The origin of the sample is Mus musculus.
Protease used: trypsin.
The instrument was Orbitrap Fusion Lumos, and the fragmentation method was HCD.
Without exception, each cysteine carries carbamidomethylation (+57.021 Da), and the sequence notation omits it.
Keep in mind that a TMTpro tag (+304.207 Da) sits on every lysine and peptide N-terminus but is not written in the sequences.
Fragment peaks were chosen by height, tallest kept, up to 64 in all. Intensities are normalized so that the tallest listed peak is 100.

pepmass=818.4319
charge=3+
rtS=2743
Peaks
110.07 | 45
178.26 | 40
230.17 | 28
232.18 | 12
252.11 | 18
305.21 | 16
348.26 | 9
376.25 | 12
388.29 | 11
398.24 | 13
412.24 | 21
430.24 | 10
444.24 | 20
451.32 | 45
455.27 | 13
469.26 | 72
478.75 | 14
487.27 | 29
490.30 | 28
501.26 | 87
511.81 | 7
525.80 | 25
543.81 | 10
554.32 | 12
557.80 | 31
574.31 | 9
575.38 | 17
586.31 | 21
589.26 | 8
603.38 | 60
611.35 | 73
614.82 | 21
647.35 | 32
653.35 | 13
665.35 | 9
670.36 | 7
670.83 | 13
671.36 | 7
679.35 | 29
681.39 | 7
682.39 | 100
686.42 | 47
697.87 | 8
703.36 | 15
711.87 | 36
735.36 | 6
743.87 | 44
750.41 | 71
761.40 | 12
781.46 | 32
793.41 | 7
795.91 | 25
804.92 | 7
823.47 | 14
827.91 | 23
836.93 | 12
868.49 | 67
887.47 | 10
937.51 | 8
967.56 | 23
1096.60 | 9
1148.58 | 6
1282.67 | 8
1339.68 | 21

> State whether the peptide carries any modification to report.
Yes, specifically oxidation on M4.

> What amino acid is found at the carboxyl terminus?
Lysine [K].

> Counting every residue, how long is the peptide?
Residue count: 17.

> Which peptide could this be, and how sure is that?
* ANLM[Oxidation]HNLGGEEVSVACK, 99%

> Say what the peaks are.
682.39	y3
501.26	b6++
611.35	y2
750.41	b4
868.49	y5
603.38	b3
686.42	b4-CH4SO
451.32	y1
110.07	Imm-H
743.87	b11++
781.46	y4
557.80	b7++
679.35	b10++
490.30	b2
827.91	b13-H2O++
967.56	y6
614.82	b9++
1339.68	y10
586.31	b8++
444.24	b5++
252.11	int(HN)
575.38	a3
305.21	intact tag
823.47	b5-CH4SO
670.83	b10-NH3++
836.93	b13++
376.25	b1
887.47	b5
348.26	a1
1096.60	y7
937.51	b6-CH4SO
1282.67	y9
793.41	b12++
735.36	b11-NH3++

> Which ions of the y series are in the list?
y1, y2, y3, y4, y5, y6, y7, y9 and y10.

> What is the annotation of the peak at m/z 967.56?
The peak at m/z 967.56 is y6: the last 6 residues (VSVACK), charge 1+.